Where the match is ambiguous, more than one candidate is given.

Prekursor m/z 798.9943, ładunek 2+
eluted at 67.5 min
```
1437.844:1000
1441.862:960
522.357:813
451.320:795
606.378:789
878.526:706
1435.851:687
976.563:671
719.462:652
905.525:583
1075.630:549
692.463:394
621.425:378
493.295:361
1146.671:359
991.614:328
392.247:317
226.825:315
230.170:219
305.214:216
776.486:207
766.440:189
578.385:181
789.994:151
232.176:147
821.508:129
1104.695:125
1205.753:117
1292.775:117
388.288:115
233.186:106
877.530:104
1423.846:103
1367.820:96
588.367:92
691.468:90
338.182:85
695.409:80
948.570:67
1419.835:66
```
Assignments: 305.214 whole tag | 392.247 b1 | 451.320 y1 | 493.295 b2 | 522.357 y2 | 578.385 a3 | 588.367 b3-H2O | 606.378 b3 | 621.425 y3 | 691.468 a4 | 692.463 y4 | 719.462 b4 | 776.486 b5 | 789.994 precursor-H2O 2+ | 821.508 y5 | 877.530 a6 | 878.526 y6 | 905.525 b6 | 948.570 a7 | 976.563 b7 | 991.614 y7 | 1075.630 b8 | 1104.695 y8 | 1146.671 b9 | 1205.753 y9
Leading candidate: [TMTpro]-STLLGEAVAK[TMTpro]
Match confidence: confident, 99%
Runners-up: -
Modified residues: a TMTpro tag on the N-terminus and a TMTpro tag on K10 | Monoisotopic mass: 1595.9744 Da | Precursor mass error: -0.2 ppm | Explained intensity: 68% | Cleavages seen: 9 of 9

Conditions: The proteins underwent trypsin digestion. Mass spectrometer used: Orbitrap Fusion Lumos.